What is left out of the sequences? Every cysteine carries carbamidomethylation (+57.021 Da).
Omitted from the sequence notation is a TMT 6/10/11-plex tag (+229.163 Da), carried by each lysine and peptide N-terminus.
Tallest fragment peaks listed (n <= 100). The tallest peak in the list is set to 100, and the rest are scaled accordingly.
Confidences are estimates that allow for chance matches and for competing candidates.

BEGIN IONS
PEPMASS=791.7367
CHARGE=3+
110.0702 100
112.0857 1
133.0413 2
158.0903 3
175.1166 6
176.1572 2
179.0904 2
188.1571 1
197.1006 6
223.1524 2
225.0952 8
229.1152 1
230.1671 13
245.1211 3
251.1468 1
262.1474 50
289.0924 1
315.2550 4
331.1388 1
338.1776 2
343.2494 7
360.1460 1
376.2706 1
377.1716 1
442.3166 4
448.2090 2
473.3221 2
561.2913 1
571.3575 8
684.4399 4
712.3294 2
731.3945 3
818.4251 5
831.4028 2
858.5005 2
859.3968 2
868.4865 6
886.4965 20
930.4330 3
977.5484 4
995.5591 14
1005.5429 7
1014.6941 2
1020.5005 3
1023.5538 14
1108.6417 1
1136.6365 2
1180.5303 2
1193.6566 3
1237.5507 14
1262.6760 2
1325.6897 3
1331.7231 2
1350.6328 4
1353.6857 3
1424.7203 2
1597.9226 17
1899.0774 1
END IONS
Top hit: IVEIDSHIGCAMSGLIADSR (0.99)
Modifications: only the fixed ones
Chemical formula: C97[13C]4H170N27[15N]O33S2
Mass error: -6.2 ppm
Intensity explained: 88%
Backbone bonds with an ion: 17 of 19
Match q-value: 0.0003
Precursor neutral mass: 2372.188 Da
Order taken from the database: D5-S6, G14-L15
Peak assignments: y1 (175.12) | y2 (262.15) | y3 (377.17) | y4 (448.21) | y5 (561.29) | y7 (731.39) | y8 (818.43) | y10 (1020.50) | y11 (1180.53) | y12 (1237.55) | y13 (1350.63) | b1 (343.25) | b2 (442.32) | b3 (571.36) | b4 (684.44) | b6 (886.50) | b7 (1023.55) | b8 (1136.64) | b9 (1193.66) | b10 (1353.69) | b11 (1424.72) | y1-NH3 (158.09) | y2-NH3 (245.12) | y3-NH3 (360.15) | b6-H2O (868.49) | b7-H2O (1005.54) | a1 (315.26) | a6 (858.50) | a7 (995.56) | a8 (1108.64) | a10 (1325.69) | int. SH-CO (197.10) | int. HI-CO (223.15) | int. SH (225.10) | int. VE (229.12) | int. HI (251.15) | int. GCA (289.09) | int. IGC (331.14) | int. SHI (338.18) | Imm-H (110.07) | Imm-R-NH3 (112.09) | Imm-C(cam) (133.04) | tag ion (230.17)

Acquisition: Material from Nematostella vectensis was analysed. Sample details: material: decellularized mesoglea (extracellular matrix). Protein digestion was performed with trypsin. The instrument used was Q Exactive.